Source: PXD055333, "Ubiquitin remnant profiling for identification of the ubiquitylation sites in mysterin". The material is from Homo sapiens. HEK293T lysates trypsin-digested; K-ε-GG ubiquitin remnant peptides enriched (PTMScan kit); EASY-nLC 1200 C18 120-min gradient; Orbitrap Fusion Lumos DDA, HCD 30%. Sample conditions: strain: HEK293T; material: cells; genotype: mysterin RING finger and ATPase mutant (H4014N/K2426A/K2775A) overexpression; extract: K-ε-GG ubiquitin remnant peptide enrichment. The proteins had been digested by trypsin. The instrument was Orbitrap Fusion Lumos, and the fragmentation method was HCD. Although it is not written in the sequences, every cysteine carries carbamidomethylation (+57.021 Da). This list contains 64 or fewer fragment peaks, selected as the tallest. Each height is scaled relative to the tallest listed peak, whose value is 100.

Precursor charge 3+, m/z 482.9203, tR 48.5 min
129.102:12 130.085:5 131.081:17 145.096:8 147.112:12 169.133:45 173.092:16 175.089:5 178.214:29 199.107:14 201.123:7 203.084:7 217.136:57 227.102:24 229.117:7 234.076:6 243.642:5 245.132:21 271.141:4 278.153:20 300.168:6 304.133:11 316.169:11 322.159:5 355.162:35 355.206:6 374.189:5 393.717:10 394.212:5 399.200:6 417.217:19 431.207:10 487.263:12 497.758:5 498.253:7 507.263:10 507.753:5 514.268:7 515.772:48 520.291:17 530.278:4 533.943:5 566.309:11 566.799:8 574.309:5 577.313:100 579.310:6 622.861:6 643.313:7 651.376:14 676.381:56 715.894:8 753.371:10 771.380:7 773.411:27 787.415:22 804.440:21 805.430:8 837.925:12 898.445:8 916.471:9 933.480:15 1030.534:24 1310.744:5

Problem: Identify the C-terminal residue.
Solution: Lysine, symbol K.

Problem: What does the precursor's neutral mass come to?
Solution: 1445.739 Da = 3 × (m/z − 1.00728).

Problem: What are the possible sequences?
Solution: {"IMATPEQVGK(+114.04)MK": "very high"}

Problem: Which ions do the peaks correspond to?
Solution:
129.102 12 y1-H2O
130.085 5 y1-NH3
131.081 17 unknown
145.096 8 int AT-CO
147.112 12 y1
169.133 45 unknown
173.092 16 int AT
175.089 5 int MA-CO
178.214 29 unknown
199.107 14 int TP
201.123 7 unknown
203.084 7 int MA
217.136 57 a2
227.102 24 int PE
229.117 7 unknown
234.076 6 unknown
243.642 5 unknown
245.132 21 b2
271.141 4 unknown
278.153 20 y2
300.168 6 int GK(+114.04)
304.133 11 int MAT
316.169 11 b3
322.159 5 unknown
355.162 35 int PEQ
355.206 6 unknown
374.189 5 unknown
393.717 10 unknown
394.212 5 y6-NH3²⁺
399.200 6 unknown
417.217 19 b4
431.207 10 int GK(+114.04)M
487.263 12 unknown
497.758 5 unknown
498.253 7 unknown
507.263 10 y8-NH3²⁺
507.753 5 unknown
514.268 7 b5
515.772 48 y8²⁺
520.291 17 y3
530.278 4 int VGK(+114.04)M
533.943 5 unknown
566.309 11 unknown
566.799 8 unknown
574.309 5 unknown
577.313 100 y4
579.310 6 unknown
622.861 6 unknown
643.313 7 b6
651.376 14 unknown
676.381 56 y5
715.894 8 unknown
753.371 10 unknown
771.380 7 unknown
773.411 27 unknown
787.415 22 y6-NH3
804.440 21 y6
805.430 8 unknown
837.925 12 unknown
898.445 8 unknown
916.471 9 unknown
933.480 15 y7
1030.534 24 y8
1310.744 5 unknown

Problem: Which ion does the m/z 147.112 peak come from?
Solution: You are looking at y1 at m/z 147.112, which corresponds to the last residue (K), charge 1+.

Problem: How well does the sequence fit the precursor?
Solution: The mass error is +1.4 ppm, as the calculated m/z is 482.9196.